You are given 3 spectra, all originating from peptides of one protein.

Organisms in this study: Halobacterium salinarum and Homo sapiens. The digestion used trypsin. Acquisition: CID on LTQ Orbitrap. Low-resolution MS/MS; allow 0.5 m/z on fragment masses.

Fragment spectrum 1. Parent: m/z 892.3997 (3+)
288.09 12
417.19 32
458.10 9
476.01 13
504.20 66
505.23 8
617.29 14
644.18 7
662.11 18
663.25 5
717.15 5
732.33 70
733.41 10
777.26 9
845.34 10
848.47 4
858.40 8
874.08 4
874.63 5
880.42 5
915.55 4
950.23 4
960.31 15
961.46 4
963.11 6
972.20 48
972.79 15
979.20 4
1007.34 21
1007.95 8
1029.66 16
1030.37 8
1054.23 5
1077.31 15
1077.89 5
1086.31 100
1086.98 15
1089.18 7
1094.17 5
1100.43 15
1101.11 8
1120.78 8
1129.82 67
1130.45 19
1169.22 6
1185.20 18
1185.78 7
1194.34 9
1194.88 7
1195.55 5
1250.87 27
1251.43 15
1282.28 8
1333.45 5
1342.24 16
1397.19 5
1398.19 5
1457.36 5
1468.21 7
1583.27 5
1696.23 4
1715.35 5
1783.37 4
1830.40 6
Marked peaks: 288.09 y2, 417.19 y3, 458.10 b4-H2O, 476.01 b4, 504.20 y4, 505.23 y4+i, 617.29 y5, 644.18 b6-H2O, 662.11 b6, 663.25 b6+i, 732.33 y6, 733.41 y6+i, 777.26 b7, 845.34 y7, 858.40 b15^2, 960.31 y8, 961.46 y8+i, 972.20 b17^2, 979.20 b9, 1007.34 y17^2, 1029.66 b18^2, 1077.31 b10-NH3 or b19-H2O^2, 1086.31 b19^2, 1094.17 b10, 1100.43 y19^2, 1120.78 b20-H2O^2, 1129.82 b20^2, 1194.34 b21^2, 1250.87 b22^2, 1333.45 y11, 1342.24 b12, 1457.36 b13
Rank 1: FQSISVDSDDTFDEEDIDISELR, 99%

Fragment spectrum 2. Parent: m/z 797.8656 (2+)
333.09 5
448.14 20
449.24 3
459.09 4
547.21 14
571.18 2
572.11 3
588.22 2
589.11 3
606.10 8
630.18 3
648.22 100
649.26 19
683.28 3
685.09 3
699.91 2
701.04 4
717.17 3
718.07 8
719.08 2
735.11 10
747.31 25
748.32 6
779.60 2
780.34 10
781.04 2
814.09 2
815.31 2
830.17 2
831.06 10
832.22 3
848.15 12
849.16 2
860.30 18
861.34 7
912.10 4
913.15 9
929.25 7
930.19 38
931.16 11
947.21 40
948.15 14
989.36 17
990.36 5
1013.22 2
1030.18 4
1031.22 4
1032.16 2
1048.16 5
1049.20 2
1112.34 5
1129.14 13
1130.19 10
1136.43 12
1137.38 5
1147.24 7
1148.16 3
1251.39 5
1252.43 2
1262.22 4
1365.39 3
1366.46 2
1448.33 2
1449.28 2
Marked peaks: 333.09 y3, 448.14 y4, 449.24 y4+i, 459.09 b4, 547.21 y5, 589.11 b5-NH3, 606.10 b5, 630.18 y6-H2O, 648.22 y6, 649.26 y6+i, 683.28 y12^2, 717.17 b6-H2O, 718.07 b6-NH3, 719.08 b6-NH3+i, 735.11 b6, 747.31 y7, 748.32 y7+i, 830.17 b7-H2O, 831.06 b7-NH3, 832.22 b7-NH3+i, 848.15 b7, 849.16 b7+i, 860.30 y8, 861.34 y8+i, 929.25 b8-H2O, 930.19 b8-NH3, 931.16 b8-NH3+i, 947.21 b8, 948.15 b8+i, 989.36 y9, 990.36 y9+i, 1136.43 y10, 1137.38 y10+i, 1147.24 b10, 1148.16 b10+i, 1251.39 y11, 1252.43 y11+i, 1365.39 y12, 1366.46 y12+i
Rank 1: DNNDFELVTVDGEK, 99%

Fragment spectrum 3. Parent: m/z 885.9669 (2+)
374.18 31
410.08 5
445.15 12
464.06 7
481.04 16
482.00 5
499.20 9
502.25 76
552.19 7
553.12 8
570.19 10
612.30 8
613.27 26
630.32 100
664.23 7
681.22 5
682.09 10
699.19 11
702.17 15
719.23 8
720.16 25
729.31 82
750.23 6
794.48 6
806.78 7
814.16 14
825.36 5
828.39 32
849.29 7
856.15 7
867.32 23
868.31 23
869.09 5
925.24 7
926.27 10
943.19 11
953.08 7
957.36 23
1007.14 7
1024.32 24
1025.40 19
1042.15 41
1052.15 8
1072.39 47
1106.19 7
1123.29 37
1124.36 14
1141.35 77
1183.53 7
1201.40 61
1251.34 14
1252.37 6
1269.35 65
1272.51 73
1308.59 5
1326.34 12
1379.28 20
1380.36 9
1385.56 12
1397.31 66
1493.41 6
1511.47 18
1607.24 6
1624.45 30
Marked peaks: 374.18 y3, 445.15 y4, 481.04 b5-H2O, 499.20 b5, 502.25 y5, 552.19 b6-H2O, 553.12 b6-NH3, 570.19 b6, 612.30 y6-H2O, 613.27 y6-NH3, 630.32 y6, 681.22 b7-H2O, 682.09 b7-NH3, 699.19 b7, 729.31 y7, 750.23 y14^2, 806.78 y15^2, 814.16 b8, 828.39 y8, 925.24 b9-H2O, 926.27 b9-NH3, 943.19 b9, 957.36 y9, 1024.32 b10-H2O, 1042.15 b10, 1072.39 y10, 1123.29 b11-H2O, 1141.35 b11, 1183.53 y11-H2O, 1201.40 y11, 1251.34 b12-H2O, 1269.35 b12, 1272.51 y12, 1308.59 b13-H2O, 1326.34 b13, 1385.56 y13, 1397.31 b14, 1493.41 b15-H2O, 1511.47 b15, 1624.45 b16
Rank 1: ASLNLAEDEVVQGANLK, 99%

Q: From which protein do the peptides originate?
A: Cell surface glycoprotein (csg, P0DME1, Halobacterium salinarum).

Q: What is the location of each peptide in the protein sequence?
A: ASLNLAEDEVVQGANLK (262-278), DNNDFELVTVDGEK (454-467), FQSISVDSDDTFDEEDIDISELR (587-609).

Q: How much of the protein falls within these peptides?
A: 6% of the sequence (54 out of 852 residues).